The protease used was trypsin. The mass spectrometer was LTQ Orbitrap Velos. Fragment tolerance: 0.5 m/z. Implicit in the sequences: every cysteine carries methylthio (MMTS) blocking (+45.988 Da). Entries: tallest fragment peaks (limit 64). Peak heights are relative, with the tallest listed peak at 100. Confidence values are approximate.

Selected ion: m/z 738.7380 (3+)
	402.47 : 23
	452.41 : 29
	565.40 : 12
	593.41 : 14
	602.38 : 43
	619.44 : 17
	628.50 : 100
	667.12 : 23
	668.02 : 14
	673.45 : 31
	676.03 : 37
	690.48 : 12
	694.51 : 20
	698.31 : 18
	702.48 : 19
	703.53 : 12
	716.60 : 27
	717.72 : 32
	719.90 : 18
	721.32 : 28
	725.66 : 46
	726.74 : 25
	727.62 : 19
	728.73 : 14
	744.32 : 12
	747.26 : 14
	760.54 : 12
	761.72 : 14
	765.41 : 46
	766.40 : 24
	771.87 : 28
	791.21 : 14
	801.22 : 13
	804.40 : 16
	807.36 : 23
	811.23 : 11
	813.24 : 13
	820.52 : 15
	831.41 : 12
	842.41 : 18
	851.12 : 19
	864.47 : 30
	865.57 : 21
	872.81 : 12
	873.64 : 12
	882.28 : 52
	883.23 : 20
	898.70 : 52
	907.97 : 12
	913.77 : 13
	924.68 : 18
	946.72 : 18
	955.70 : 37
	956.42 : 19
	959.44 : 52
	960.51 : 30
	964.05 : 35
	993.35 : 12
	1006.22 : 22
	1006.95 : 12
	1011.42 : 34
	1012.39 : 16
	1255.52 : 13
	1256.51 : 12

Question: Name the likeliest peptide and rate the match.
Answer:
- KIQNFLSQPFFVAEIFTGK, very strong

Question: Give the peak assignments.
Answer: 452.41: y4, 565.40: y5, 602.38: b10++, 628.50: y11++, 676.03: b11++, 694.51: y6, 725.66: b12++, 744.32: b6, 765.41: y7, 766.40: y7 iso1, 831.41: b7, 864.47: y8, 865.57: y8 iso1, 882.28: b15++, 955.70: b16++, 959.44: b8, 960.51: b8 iso1, 1006.22: b17++, 1011.42: y9, 1012.39: y9 iso1, 1255.52: y11, 1256.51: y11 iso1

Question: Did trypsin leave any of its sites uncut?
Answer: 1 found, after K1.

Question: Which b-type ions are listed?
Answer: b6, b7, b8, b10, b11, b12, b15, b16 and b17.